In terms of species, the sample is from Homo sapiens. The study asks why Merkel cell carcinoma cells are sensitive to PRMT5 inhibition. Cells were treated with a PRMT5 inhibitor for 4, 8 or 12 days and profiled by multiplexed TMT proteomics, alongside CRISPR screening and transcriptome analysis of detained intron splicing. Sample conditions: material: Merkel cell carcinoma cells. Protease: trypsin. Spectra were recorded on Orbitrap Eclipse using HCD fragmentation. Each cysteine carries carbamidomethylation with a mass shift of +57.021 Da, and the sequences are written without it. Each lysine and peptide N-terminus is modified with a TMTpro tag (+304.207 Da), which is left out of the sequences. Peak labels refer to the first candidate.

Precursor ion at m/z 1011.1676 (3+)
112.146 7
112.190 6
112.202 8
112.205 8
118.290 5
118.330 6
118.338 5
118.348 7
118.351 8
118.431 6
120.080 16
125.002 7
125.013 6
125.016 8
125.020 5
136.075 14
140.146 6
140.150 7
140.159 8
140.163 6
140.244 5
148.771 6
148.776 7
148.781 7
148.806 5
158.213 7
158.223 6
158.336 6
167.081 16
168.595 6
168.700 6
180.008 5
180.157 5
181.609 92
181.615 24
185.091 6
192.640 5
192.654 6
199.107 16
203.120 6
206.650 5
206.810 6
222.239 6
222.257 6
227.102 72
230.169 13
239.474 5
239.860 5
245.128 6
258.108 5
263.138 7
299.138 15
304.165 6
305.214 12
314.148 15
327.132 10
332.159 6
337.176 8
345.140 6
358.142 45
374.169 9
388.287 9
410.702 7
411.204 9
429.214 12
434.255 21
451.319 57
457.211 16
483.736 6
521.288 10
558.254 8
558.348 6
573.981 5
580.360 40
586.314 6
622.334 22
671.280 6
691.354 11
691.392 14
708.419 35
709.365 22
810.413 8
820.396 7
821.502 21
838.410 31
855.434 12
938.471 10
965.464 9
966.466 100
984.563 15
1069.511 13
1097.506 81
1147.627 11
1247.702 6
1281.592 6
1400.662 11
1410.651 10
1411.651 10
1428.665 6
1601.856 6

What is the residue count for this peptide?
It contains 20 residues.

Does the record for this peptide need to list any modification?
No, there is none to report.

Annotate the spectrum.
120.080 = imm. F, 136.075 = imm. Y, 167.081 = internal-PS-H2O, 185.091 = internal-PS, 199.107 = internal-PE-CO, 227.102 = internal-PE, 245.128 = internal-FP, 258.108 = internal-EQ, 263.138 = internal-VY, 299.138 = internal-YY-CO, 305.214 = tag ion, 314.148 = internal-PSF-H2O, 327.132 = internal-YY, 332.159 = internal-PSF, 345.140 = internal-SEQ, 358.142 = internal-PEM, 374.169 = internal-FPE, 429.214 = internal-PSFP, 434.255 = b1, 451.319 = y1, 457.211 = internal-PEMV, 521.288 = b2, 558.254 = internal-PSFPE, 580.360 = y2, 622.334 = b3, 691.354 = b4-H2O, 691.392 = y3-NH3, 708.419 = y3, 709.365 = b4, 810.413 = a5, 820.396 = b5-H2O, 821.502 = y4, 838.410 = b5, 938.471 = a6, 966.466 = b6, 984.563 = y5, 1069.511 = a7, 1097.506 = b7, 1147.627 = y6, 1281.592 = b9, 1400.662 = a10, 1410.651 = b10-H2O, 1411.651 = b10-H2O M+1, 1428.665 = b10

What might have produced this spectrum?
ESTSEQMPSFPEMVYYIQEK
Reliability: 99%

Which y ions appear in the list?
y1, y2, y3, y4, y5 and y6.

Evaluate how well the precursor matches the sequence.
Calculated m/z: 1011.1690; error: -1.4 ppm.

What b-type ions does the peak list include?
b1, b2, b3, b4, b5, b6, b7, b9 and b10.

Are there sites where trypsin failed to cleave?
No, none.